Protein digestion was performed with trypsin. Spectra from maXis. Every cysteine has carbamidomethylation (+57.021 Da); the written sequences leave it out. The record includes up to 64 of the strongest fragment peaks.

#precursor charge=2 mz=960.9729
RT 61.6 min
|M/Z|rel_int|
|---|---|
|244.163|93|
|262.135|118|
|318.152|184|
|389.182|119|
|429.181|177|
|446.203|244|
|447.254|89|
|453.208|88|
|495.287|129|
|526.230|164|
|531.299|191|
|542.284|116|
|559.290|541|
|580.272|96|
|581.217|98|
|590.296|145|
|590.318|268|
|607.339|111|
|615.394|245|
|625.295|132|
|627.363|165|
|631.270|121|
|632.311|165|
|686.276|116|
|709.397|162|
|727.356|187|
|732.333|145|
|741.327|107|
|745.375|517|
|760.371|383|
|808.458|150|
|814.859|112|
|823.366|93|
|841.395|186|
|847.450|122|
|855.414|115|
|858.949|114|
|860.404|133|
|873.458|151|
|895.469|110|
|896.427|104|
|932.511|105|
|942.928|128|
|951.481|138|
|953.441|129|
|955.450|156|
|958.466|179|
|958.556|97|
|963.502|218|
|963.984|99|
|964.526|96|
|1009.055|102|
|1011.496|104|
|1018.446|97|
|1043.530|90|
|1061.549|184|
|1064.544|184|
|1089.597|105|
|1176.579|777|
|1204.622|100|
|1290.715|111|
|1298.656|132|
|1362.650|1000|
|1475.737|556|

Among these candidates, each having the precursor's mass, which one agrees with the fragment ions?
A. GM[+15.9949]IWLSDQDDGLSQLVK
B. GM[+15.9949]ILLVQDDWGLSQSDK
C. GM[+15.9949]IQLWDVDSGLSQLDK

Select C (GM[+15.9949]IQLWDVDSGLSQLDK).

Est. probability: 99%
Explained peaks:
m/z 262.135: y2
m/z 318.152: b3
m/z 429.181: b4-NH3
m/z 446.203: b4
m/z 531.299: a5
m/z 559.290: b5
m/z 580.272: y11-NH3++
m/z 590.318: y5
m/z 727.356: b6-H2O
m/z 745.375: b6
m/z 847.450: y8
m/z 858.949: y15++
m/z 860.404: b7
m/z 895.469: b8-CH4SO
m/z 1043.530: y10-H2O
m/z 1061.549: y10
m/z 1176.579: y11
m/z 1362.650: y12
m/z 1475.737: y13